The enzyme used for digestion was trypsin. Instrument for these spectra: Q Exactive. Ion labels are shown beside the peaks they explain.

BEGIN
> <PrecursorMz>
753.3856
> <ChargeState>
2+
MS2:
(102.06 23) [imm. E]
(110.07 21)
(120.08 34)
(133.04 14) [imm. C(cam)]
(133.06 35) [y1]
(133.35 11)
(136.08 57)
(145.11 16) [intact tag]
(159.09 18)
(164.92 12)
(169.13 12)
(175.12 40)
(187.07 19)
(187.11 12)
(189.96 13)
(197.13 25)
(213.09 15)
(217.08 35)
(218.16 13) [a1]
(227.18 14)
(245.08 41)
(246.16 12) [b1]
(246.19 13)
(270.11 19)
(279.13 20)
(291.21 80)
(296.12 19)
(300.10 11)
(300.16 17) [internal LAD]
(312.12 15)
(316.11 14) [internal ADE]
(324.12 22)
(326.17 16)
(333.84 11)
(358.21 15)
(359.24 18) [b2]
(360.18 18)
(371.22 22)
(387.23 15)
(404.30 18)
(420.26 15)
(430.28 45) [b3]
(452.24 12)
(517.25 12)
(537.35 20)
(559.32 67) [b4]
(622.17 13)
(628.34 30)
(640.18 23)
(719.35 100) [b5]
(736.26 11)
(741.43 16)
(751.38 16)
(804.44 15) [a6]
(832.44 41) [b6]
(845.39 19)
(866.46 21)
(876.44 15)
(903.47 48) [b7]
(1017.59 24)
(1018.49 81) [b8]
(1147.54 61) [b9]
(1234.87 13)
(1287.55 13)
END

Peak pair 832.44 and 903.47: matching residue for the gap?
The spacing of 71.03 matches alanine (A), whose residue mass is 71.04.

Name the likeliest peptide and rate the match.
[iTRAQ4plex]-TIAEC[Carbamidomethyl]LADELIN 99%

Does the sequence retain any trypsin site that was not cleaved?
Count: 0.